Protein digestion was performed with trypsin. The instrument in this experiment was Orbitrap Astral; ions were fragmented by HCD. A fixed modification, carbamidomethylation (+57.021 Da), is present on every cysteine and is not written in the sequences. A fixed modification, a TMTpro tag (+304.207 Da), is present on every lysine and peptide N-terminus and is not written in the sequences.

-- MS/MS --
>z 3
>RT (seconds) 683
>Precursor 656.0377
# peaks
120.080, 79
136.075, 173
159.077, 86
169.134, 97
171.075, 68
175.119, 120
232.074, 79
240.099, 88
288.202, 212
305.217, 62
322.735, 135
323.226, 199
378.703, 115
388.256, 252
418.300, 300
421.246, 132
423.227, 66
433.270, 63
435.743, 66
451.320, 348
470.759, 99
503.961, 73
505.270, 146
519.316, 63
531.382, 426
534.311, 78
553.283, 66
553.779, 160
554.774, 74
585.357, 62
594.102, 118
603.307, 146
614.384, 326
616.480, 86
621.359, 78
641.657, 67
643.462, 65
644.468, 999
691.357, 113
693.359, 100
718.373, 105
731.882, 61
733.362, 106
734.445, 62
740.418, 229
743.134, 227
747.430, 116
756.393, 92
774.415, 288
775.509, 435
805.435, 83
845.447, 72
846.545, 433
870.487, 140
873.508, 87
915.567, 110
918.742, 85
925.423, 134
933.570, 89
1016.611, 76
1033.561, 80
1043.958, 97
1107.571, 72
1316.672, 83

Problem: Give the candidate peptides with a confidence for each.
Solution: LLLMASTSACYK - 0.99

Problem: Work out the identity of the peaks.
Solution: 136.075 [imm(Y)]; 159.077 [AS internal]; 232.074 [AC internal]; 305.217 [whole tag]; 418.300 [b1]; 423.227 [y4++]; 451.320 [y1]; 531.382 [b2]; 614.384 [y2]; 644.468 [b3]; 718.373 [y10++]; 774.415 [y3]; 775.509 [b4]; 845.447 [y4]; 846.545 [b5]; 915.567 [b6-H2O]; 933.570 [b6]; 1016.611 [b7-H2O]

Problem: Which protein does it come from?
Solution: Protein-arginine deiminase type-2 (PADI2, Q9Y2J8), residues 488 to 499.

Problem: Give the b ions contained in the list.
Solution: b1, b2, b3, b4, b5 and b6.